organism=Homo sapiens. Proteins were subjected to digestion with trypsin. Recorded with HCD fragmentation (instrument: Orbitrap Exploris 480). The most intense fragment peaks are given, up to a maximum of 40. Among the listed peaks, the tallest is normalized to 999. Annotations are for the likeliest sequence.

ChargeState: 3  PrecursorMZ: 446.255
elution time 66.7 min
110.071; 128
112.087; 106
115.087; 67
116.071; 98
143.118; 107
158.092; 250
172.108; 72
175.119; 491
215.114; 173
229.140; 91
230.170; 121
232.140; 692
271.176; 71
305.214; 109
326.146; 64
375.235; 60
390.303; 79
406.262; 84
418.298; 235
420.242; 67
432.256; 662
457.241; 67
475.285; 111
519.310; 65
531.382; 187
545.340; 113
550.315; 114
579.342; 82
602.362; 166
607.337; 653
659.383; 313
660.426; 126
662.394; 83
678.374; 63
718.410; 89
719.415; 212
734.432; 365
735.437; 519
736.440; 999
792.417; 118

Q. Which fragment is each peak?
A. y1 = 175.119 | y3 = 375.235 | y4 = 432.256 | y5 = 545.340 | y6 = 602.362 | y7 = 659.383 | b1 = 406.262 | b3 = 550.315 | b4 = 607.337 | b5 = 678.374 | b7 = 792.417 | y1-NH3 = 158.092 | y2-NH3 = 271.176 | b2-H2O = 475.285 | a4 = 579.342 | Imm-R-NH3 = 112.087 | tag ion = 305.214

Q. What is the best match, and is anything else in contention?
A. [TMTpro]-TSGGAGGLGSLR
Estimated confidence: 99%

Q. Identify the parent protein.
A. Desmin (DES, P17661), residues 59 to 70.